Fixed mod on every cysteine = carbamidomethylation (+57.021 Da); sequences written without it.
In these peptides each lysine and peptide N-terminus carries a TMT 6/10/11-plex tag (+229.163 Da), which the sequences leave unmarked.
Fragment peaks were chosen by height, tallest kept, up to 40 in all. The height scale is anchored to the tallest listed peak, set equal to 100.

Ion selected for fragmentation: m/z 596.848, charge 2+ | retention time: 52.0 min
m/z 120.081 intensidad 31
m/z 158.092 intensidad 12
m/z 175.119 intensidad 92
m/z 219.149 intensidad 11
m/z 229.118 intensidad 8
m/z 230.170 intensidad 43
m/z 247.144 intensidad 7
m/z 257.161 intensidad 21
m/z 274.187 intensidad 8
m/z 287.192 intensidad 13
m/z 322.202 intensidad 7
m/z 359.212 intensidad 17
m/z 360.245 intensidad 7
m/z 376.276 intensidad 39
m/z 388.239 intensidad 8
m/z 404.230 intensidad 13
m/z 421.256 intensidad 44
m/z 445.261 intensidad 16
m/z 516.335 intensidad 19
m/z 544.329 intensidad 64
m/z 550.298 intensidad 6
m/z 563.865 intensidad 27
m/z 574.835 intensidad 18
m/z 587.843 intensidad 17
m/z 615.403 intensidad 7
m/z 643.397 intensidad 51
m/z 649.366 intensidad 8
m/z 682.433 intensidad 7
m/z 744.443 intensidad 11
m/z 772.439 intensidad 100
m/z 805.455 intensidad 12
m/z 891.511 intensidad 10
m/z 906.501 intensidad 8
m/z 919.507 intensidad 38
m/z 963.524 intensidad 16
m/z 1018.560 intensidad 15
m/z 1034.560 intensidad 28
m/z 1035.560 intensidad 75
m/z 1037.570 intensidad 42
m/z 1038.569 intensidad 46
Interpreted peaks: 175.119: y1; 274.187: y2; 421.256: y3; 550.298: y4; 649.366: y5; 805.455: y7; 906.501: y8; 287.192: b1; 388.239: b2; 445.261: b3; 544.329: b4; 643.397: b5; 772.439: b6; 919.507: b7; 158.092: y1-17; 257.161: y2-17; 404.230: y3-17; 360.245: a2; 516.335: a4; 615.403: a5; 744.443: a6; 891.511: a7; 587.843: precursor-18(2+); 219.149: int FV-28; 229.118: int VE; 247.144: int FV; 120.081: immonium F; 230.170: whole tag
Putative IDs:
1. GTGVVEFVR - secure, 99%
Modifications: only the fixed ones | Elemental formula: C51[13C]4H90N13[15N]O15 | Bond coverage: 8 of 8 | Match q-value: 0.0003 | Precursor neutral mass: 1191.681 Da | Order taken from the database: none

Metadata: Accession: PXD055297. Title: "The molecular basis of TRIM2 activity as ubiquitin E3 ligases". Organisms in this study: Homo sapiens and Mus musculus. Experimental condition: method: TMT isobaric labelling, high pH reversed-phase fractionation, nanoLC-MS/MS DDA; fraction: fraction 10. Protein cleavage by trypsin. Fragmentation used: HCD.